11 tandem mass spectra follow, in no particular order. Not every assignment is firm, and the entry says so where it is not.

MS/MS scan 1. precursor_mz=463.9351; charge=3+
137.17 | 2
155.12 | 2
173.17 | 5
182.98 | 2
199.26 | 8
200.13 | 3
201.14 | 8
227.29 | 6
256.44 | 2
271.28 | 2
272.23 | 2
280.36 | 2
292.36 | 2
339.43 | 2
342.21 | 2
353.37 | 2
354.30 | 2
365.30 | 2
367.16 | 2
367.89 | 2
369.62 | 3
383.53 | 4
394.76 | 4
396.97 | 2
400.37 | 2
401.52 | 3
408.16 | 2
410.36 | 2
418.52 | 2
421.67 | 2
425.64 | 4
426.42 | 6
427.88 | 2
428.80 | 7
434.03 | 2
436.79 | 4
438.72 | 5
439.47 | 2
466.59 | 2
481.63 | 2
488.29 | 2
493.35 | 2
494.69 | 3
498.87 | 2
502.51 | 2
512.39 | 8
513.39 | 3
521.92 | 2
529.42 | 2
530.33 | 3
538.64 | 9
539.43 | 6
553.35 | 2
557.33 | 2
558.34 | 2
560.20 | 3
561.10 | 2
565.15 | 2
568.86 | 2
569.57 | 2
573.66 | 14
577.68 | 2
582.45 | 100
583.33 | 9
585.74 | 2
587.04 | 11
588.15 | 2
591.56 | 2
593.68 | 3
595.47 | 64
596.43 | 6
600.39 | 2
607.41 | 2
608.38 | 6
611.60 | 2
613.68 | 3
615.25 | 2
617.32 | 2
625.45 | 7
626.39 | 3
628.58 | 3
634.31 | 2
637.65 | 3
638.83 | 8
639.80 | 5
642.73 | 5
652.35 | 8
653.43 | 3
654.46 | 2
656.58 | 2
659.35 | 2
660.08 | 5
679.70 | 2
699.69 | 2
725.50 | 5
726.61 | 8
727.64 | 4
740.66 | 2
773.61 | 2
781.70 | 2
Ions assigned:
| m/z | ion |
|---|---|
| 512.39 | y(5) |
| 625.45 | y(6) |
| 582.45 | y(10)^2 |
| 638.83 | y(11)^2 |
| 227.29 | b(2) |
| 652.35 | b(5) |
| 573.66 | y(10)-H2O^2 |
| 199.26 | a(2) |
| 513.39 | y(5) M+1 |
| 626.39 | y(6) M+1 |
| 653.43 | b(5) M+1 |
Hits: {"LIC(+57.02)QHIISGNVK(+8.01)": "99%"}
Formula: C54[13C]6H104N16[15N]2O17S | Calculated monoisotopic mass: 1388.7690 Da | Bond coverage: 5 of 11

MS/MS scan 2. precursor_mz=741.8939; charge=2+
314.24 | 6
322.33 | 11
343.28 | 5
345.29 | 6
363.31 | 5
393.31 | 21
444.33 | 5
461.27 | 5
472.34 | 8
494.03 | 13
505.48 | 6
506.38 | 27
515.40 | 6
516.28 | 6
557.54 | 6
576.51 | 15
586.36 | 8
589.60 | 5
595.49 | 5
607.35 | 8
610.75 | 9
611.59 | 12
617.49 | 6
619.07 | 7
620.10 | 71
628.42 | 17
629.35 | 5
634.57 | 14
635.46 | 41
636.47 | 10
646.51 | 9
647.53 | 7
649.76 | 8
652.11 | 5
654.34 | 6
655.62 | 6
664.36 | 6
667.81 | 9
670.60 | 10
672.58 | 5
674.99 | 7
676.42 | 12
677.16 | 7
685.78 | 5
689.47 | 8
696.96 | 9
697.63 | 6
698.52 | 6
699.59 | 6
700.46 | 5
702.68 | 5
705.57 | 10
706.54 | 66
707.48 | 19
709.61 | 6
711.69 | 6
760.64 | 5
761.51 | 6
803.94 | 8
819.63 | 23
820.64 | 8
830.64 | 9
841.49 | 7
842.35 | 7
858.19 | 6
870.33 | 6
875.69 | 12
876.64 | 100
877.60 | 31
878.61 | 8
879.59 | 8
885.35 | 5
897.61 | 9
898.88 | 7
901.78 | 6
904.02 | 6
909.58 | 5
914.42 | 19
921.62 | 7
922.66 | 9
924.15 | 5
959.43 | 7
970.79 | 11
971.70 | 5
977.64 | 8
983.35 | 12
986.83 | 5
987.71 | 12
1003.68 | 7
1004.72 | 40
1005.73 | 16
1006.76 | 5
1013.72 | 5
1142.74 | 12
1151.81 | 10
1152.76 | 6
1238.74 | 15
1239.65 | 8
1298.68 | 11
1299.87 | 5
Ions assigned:
| m/z | ion |
|---|---|
| 322.33 | y(2) |
| 393.31 | y(3) |
| 506.38 | y(4) |
| 635.46 | y(5) |
| 706.54 | y(6) |
| 819.63 | y(7) |
| 876.64 | y(8) |
| 1004.72 | y(9) |
| 1151.81 | y(10) |
| 576.51 | y(10)^2 |
| 1238.74 | y(11) |
| 620.10 | y(11)^2 |
| 676.42 | y(12)^2 |
| 607.35 | b(5) |
| 664.36 | b(6) |
| 977.64 | b(9) |
| 1298.68 | b(12) |
| 617.49 | y(5)-H2O |
| 689.47 | y(6)-NH3 |
| 494.03 | y(9)-H2O^2 |
| 314.24 | b(3)-H2O |
| 461.27 | b(4)-H2O |
| 646.51 | b(6)-H2O |
| 636.47 | y(5) M+1 |
| 707.48 | y(6) M+1 |
| 820.64 | y(7) M+1 |
| 877.60 | y(8) M+1 |
| 1005.73 | y(9) M+1 |
| 1152.76 | y(10) M+1 |
| 1239.65 | y(11) M+1 |
| 1299.87 | b(12) M+1 |
Hits: {"MLSFQGLAELAHR(+10.01)": "99%"}
Formula: C59[13C]6H105N15[15N]4O18S | Calculated monoisotopic mass: 1481.7688 Da | Bond coverage: 12 of 12

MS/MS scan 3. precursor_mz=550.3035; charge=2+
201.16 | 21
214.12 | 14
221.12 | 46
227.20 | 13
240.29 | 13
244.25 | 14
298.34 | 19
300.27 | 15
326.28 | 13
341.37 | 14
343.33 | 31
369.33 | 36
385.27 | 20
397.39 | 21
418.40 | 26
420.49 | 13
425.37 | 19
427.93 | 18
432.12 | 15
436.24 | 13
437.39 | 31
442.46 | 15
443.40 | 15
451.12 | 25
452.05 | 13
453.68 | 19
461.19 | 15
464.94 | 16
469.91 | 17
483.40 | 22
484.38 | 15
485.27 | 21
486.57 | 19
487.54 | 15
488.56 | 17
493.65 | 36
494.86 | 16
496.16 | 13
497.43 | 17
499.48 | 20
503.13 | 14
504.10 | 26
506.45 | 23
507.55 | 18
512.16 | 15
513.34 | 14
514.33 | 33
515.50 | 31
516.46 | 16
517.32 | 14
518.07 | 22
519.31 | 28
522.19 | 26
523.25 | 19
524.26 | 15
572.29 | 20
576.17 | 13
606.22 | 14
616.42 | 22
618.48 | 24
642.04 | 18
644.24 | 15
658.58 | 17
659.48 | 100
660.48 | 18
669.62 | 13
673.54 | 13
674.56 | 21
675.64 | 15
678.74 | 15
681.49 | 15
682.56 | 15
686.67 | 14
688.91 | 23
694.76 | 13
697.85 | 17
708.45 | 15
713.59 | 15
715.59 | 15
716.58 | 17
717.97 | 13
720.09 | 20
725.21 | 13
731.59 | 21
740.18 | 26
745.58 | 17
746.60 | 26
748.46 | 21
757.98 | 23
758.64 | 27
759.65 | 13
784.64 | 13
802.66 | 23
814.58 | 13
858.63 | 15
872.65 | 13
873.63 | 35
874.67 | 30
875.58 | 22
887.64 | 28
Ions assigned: no ion series assigned
Hits: unassigned

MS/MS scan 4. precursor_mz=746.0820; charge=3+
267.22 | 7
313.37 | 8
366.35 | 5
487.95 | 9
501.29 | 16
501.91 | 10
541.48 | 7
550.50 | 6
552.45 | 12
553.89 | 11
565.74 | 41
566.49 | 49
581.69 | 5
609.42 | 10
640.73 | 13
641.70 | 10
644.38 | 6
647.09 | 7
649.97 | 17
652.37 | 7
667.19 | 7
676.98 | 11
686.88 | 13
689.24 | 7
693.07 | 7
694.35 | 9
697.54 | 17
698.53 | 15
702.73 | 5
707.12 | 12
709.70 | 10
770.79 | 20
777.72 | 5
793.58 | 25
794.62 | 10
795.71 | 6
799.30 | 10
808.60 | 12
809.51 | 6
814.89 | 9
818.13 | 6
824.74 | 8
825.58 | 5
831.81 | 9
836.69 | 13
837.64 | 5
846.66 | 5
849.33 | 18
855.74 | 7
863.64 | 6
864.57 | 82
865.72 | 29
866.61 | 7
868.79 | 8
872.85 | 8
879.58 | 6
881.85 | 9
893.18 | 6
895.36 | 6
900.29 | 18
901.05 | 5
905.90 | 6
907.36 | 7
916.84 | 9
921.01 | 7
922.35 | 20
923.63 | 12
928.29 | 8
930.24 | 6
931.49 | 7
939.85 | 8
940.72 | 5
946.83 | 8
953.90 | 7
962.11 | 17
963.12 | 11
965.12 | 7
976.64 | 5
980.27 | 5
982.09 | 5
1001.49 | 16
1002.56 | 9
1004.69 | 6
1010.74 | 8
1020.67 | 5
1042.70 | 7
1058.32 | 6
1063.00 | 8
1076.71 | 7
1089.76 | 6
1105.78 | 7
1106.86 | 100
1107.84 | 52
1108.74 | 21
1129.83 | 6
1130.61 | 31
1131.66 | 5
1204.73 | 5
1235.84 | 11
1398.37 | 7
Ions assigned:
| m/z | ion |
|---|---|
| 313.37 | y(3) |
| 541.48 | y(5) |
| 697.54 | y(7) |
| 1106.86 | y(11) |
| 553.89 | y(11)^2 |
| 1235.84 | y(12) |
| 686.88 | y(13)^2 |
| 814.89 | y(16)^2 |
| 609.42 | b(5) |
| 793.58 | b(7) |
| 864.57 | b(8) |
| 1001.49 | b(9) |
| 501.29 | b(9)^2 |
| 1130.61 | b(10) |
| 565.74 | b(10)^2 |
| 649.97 | b(12)^2 |
| 770.79 | b(14)^2 |
| 799.30 | b(15)^2 |
| 808.60 | y(8)-NH3 |
| 846.66 | b(8)-H2O |
| 836.69 | a(8) |
| 794.62 | b(7) M+1 |
| 809.51 | y(8)-NH3 M+1 |
| 865.72 | b(8) M+1 |
| 1002.56 | b(9) M+1 |
| 1107.84 | y(11) M+1 |
| 1131.66 | b(10) M+1 |
Hits: {"R(+10.01)LEAELAAHEPAIQGVLDTGK(+8.01)": "99%"}
Formula: C84[13C]12H160N22[15N]6O32 | Calculated monoisotopic mass: 2235.1978 Da | Bond coverage: 10 of 20

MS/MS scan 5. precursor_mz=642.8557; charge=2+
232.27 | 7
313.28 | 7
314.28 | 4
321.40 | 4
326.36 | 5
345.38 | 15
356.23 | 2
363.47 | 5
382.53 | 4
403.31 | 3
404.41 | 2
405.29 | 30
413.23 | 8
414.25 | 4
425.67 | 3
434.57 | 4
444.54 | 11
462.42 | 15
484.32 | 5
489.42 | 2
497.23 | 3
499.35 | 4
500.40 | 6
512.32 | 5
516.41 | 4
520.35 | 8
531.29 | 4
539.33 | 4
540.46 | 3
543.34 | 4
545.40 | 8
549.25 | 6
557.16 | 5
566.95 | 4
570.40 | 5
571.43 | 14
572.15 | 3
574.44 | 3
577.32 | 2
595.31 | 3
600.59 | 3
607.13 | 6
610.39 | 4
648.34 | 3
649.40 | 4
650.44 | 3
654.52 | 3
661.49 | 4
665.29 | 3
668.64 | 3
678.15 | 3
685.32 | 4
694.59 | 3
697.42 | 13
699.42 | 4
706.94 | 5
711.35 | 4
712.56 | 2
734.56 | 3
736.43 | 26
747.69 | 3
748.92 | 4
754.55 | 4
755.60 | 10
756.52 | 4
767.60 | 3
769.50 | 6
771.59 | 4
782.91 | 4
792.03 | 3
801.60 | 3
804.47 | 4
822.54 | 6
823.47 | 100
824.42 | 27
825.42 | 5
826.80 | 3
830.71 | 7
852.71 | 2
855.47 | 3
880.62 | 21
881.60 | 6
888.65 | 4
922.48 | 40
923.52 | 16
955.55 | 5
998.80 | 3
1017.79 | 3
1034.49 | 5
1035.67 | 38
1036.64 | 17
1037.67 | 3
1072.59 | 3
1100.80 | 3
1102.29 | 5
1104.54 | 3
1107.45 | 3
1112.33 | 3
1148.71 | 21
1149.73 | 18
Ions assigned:
| m/z | ion |
|---|---|
| 405.29 | y(3) |
| 520.35 | y(4) |
| 649.40 | y(5) |
| 736.43 | y(6) |
| 823.47 | y(7) |
| 922.48 | y(8) |
| 1035.67 | y(9) |
| 1148.71 | y(10) |
| 363.47 | b(3) |
| 462.42 | b(4) |
| 880.62 | b(8) |
| 232.27 | b(2)-H2O |
| 345.38 | b(3)-H2O |
| 444.54 | b(4)-H2O |
| 824.42 | y(7) M+1 |
| 881.60 | b(8) M+1 |
| 923.52 | y(8) M+1 |
| 1036.64 | y(9) M+1 |
| 1149.73 | y(10) M+1 |
Hits: {"K(+8.01)LLVSSEDYGR(+10.01)": "99%"}
Formula: C43[13C]12H91N9[15N]6O19 | Calculated monoisotopic mass: 1283.6840 Da | Bond coverage: 8 of 10

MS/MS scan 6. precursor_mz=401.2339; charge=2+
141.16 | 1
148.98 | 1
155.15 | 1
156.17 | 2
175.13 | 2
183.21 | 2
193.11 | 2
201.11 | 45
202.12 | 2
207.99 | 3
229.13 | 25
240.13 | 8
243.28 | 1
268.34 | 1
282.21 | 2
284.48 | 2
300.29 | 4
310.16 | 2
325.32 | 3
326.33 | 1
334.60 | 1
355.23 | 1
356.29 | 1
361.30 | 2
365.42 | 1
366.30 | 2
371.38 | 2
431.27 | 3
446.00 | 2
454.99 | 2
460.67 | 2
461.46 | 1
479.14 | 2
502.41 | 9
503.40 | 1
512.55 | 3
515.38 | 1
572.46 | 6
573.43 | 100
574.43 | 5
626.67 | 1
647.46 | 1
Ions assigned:
| m/z | ion |
|---|---|
| 431.27 | y(3) |
| 502.41 | y(4) |
| 573.43 | y(5) |
| 229.13 | b(2) |
| 300.29 | b(3) |
| 201.11 | a(2) |
| 503.40 | y(4) M+1 |
| 574.43 | y(5) M+1 |
Hits: {"DIAAYIK(+8.01)": "99%"}
Formula: C31[13C]6H60N6[15N]2O11 | Calculated monoisotopic mass: 800.4524 Da | Bond coverage: 3 of 6

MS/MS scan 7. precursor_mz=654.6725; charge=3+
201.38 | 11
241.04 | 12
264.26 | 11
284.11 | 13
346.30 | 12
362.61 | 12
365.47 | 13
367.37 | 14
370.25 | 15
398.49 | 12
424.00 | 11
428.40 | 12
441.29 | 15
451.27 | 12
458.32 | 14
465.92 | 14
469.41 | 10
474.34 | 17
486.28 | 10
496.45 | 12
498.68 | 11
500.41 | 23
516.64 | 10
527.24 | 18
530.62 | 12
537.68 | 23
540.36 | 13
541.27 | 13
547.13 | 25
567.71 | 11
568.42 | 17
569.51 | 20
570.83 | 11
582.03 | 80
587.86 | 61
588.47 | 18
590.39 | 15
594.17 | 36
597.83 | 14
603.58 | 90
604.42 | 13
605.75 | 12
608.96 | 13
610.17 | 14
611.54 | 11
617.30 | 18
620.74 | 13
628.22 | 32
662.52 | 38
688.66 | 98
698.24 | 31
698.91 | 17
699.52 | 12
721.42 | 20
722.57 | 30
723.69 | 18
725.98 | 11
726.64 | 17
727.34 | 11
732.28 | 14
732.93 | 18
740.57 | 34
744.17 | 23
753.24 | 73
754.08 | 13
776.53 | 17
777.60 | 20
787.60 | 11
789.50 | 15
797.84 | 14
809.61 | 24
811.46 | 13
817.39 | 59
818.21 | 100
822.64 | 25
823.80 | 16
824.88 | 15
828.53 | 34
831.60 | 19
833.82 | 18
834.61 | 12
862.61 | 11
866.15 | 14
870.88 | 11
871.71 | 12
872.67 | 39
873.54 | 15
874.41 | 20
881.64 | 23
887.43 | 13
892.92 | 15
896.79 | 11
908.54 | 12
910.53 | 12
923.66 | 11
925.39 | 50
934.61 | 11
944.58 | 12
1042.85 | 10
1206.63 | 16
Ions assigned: no ion series assigned
Hits: unassigned

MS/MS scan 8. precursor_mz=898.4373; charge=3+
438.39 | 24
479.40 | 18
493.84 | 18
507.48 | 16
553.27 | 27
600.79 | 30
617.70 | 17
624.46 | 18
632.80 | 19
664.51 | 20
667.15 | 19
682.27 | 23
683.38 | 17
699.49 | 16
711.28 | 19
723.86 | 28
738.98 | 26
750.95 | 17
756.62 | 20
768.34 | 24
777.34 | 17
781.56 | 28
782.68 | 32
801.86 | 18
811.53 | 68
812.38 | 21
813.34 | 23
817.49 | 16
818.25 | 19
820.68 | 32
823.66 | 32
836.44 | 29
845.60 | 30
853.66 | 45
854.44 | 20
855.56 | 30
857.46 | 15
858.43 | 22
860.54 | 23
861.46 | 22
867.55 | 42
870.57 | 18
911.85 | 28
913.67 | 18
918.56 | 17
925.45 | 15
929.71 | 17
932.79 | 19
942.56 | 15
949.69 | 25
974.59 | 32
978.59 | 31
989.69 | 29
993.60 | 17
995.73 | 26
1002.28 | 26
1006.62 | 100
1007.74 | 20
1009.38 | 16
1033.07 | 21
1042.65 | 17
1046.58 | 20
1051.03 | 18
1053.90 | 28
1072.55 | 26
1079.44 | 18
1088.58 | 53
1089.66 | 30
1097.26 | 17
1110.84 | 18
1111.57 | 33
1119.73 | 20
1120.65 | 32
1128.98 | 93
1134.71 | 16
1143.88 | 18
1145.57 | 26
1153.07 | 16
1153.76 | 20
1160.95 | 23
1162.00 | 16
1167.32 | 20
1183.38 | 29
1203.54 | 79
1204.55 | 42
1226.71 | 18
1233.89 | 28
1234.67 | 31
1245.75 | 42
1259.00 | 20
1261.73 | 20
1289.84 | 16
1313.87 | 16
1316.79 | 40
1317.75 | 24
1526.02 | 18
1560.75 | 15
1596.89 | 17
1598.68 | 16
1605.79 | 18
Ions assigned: no ion series assigned
Hits: no confident match

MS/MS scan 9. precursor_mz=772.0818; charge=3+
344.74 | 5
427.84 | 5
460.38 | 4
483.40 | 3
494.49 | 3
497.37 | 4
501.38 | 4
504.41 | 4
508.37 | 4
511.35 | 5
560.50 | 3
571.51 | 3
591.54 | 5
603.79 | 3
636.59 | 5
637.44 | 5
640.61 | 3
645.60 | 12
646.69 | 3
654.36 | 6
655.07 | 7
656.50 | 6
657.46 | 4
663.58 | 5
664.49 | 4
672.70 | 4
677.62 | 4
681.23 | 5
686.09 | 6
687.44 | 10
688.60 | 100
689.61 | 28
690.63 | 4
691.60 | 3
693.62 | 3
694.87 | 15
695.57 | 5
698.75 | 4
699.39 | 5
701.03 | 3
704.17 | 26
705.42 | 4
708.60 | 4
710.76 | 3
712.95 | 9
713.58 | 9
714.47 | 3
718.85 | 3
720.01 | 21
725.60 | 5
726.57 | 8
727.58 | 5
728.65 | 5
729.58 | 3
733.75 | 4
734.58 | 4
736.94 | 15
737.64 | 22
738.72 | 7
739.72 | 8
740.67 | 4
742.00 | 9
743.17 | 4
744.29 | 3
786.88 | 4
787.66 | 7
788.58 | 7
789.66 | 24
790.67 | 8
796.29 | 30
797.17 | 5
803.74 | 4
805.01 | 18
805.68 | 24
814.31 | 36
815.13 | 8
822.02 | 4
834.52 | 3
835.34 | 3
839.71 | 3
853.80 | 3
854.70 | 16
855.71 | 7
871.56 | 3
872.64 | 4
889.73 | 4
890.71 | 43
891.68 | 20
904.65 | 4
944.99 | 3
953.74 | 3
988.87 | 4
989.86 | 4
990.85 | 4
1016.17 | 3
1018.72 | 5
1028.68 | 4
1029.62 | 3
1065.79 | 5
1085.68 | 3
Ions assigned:
| m/z | ion |
|---|---|
| 494.49 | y(4) |
| 591.54 | y(5) |
| 688.60 | y(6) |
| 789.66 | y(7) |
| 890.71 | y(8) |
| 501.38 | b(5) |
| 637.44 | b(6) |
| 712.95 | b(15)^2 |
| 814.31 | b(17)^2 |
| 704.17 | b(15)-H2O^2 |
| 805.01 | b(17)-H2O^2 |
| 689.61 | y(6) M+1 |
| 790.67 | y(7) M+1 |
| 891.68 | y(8) M+1 |
Hits: {"EATAQK(+8.01)PTASSGSTVTTPPPLVR(+10.01)": "99%"}
Formula: C86[13C]12H166N22[15N]6O35 | Calculated monoisotopic mass: 2313.2295 Da | Bond coverage: 7 of 22

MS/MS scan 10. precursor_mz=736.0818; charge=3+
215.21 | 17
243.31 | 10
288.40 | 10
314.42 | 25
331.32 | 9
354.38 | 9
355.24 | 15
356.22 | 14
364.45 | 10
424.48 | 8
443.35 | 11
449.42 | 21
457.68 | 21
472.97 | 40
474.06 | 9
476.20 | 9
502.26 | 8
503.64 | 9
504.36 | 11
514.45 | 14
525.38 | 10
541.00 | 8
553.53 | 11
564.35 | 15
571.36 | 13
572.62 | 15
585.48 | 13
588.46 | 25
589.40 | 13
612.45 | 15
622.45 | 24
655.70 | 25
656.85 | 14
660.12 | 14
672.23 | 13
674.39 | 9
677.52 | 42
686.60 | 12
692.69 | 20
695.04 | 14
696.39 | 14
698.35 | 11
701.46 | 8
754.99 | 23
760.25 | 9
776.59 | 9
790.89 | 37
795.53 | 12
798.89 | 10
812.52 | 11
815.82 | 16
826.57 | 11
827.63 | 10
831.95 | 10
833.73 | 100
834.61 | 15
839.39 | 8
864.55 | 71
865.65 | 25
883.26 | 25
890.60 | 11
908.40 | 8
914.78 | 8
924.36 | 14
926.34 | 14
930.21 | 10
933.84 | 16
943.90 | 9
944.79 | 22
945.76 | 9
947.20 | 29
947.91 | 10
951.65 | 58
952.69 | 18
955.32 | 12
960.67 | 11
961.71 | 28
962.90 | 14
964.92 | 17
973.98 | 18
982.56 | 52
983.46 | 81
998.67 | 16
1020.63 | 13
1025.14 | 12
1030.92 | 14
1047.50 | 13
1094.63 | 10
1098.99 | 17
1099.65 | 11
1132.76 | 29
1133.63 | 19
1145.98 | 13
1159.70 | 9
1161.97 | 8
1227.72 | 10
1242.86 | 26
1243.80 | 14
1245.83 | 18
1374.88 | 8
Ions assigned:
| m/z | ion |
|---|---|
| 449.42 | y(4) |
| 677.52 | y(6) |
| 776.59 | y(7) |
| 833.73 | y(8) |
| 961.71 | y(9) |
| 1242.86 | y(12) |
| 686.60 | y(13)^2 |
| 754.99 | y(14)^2 |
| 790.89 | y(15)^2 |
| 947.20 | y(18)^2 |
| 982.56 | y(19)^2 |
| 243.31 | b(2) |
| 443.35 | b(4) |
| 1132.76 | b(11) |
| 1245.83 | b(12) |
| 930.21 | b(18)^2 |
| 331.32 | y(3)-NH3 |
| 1227.72 | b(12)-H2O |
| 834.61 | y(8) M+1 |
| 962.90 | y(9) M+1 |
| 1133.63 | b(11) M+1 |
| 1243.80 | y(12) M+1 |
Hits: {"LEAELAAHEPAIQGVLDTGK(+8.01)K(+8.01)": "99%"}
Formula: C84[13C]12H160N22[15N]4O32 | Calculated monoisotopic mass: 2205.1976 Da | Bond coverage: 14 of 20

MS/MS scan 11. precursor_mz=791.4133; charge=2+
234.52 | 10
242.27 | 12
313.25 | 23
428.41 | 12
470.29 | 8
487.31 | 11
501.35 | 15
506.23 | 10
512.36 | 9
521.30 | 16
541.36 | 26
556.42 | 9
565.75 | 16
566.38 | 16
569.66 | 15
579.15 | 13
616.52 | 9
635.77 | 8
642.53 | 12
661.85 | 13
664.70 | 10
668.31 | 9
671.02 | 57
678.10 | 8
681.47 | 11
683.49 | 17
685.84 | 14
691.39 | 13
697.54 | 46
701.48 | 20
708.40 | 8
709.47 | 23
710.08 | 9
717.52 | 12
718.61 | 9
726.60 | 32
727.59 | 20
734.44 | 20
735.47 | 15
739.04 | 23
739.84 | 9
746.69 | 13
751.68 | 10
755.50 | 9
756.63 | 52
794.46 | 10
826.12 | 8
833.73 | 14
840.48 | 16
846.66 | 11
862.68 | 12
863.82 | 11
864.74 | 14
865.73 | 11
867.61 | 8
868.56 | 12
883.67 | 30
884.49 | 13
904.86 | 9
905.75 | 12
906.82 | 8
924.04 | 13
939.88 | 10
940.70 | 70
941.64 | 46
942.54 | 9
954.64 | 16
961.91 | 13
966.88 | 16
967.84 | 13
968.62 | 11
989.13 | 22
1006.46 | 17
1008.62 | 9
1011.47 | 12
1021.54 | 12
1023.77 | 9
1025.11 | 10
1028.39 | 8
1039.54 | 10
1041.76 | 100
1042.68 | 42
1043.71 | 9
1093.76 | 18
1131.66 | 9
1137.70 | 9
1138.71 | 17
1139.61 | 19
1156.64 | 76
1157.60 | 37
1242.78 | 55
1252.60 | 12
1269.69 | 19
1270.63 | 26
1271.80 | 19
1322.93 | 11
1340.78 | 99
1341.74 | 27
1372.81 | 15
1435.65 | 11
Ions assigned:
| m/z | ion |
|---|---|
| 697.54 | y(5) |
| 883.67 | y(6) |
| 940.70 | y(7) |
| 1041.76 | y(8) |
| 1156.64 | y(9) |
| 1269.69 | y(10) |
| 1340.78 | y(11) |
| 671.02 | y(11)^2 |
| 242.27 | b(2) |
| 313.25 | b(3) |
| 541.36 | b(5) |
| 642.53 | b(6) |
| 566.38 | y(4)-NH3 |
| 1139.61 | y(9)-NH3 |
| 681.47 | b(7)-H2O |
| 867.61 | b(8)-H2O |
| 868.56 | b(8)-NH3 |
| 884.49 | y(6) M+1 |
| 941.64 | y(7) M+1 |
| 1042.68 | y(8) M+1 |
| 1157.60 | y(9) M+1 |
| 1341.74 | y(11) M+1 |
Hits: {"LQALDTGWNELH(+57.02)K": "40%", "LQALDTGWNE(+57.02)LHK": "25%"}
Positional isomers that this scan does not fully resolve.

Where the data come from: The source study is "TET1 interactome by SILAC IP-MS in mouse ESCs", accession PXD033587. The sample was taken from Mus musculus. Experimental condition: material: embryonic stem cells; silac mix: empty vector IP (light) vs Tet1 FLAG IP (heavy). Peptides were produced with trypsin as the protease. Instrument used: LTQ Orbitrap Velos. Fragmentation used: CID. Fragment masses are of low resolution, good to about 0.5 m/z.